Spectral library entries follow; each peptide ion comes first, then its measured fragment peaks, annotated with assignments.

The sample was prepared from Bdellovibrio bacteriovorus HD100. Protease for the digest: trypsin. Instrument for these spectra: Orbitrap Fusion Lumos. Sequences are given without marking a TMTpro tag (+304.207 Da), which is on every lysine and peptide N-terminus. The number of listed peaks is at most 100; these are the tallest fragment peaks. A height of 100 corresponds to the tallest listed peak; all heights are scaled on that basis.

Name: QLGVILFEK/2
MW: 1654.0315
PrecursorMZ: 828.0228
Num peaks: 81
226.822 62
230.170 25
232.176 5
233.181 7
243.401 5
250.201 3
256.140 3
270.181 7 int(LGV)
274.661 4
298.139 15
305.214 27 intact tag
316.164 6
324.694 5
338.692 14
362.236 7
383.265 6 int(LGVI)
388.226 4
388.288 13
395.233 5
399.201 5
405.279 18 a1
427.181 9
432.269 5
433.273 96 b1
451.320 69 y1
518.363 11 a2
539.312 5
546.356 50 b2
548.317 11
562.348 5 y2-H2O
580.362 38 y2
603.378 52 b3
657.410 4
666.915 3
674.452 31 a4
676.374 41
679.358 39
702.447 100 b4
727.429 60 y3
736.415 6
745.439 6
775.442 35
778.426 35
787.531 6 a5
800.458 5
805.018 6
815.530 92 b5
819.019 6 p-H2O++
819.510 9 p-NH3++
840.514 70 y4
928.613 62 b6
943.531 6
951.567 3
952.493 8
953.483 7
953.597 49 y5
954.585 8
1047.690 9 a7
1052.670 8 y6
1057.563 4
1067.523 5
1075.683 32 b7
1109.689 38 y7
1114.590 9
1155.808 5
1164.570 29
1173.635 4
1204.728 29 b8
1221.576 3
1222.769 34 y8
1268.760 4
1328.715 4
1333.806 5
1350.832 11
1422.859 5
1425.875 11
1479.899 5
1493.904 42
1495.900 39
1496.909 48
1499.917 55
Confidence: secure, 99%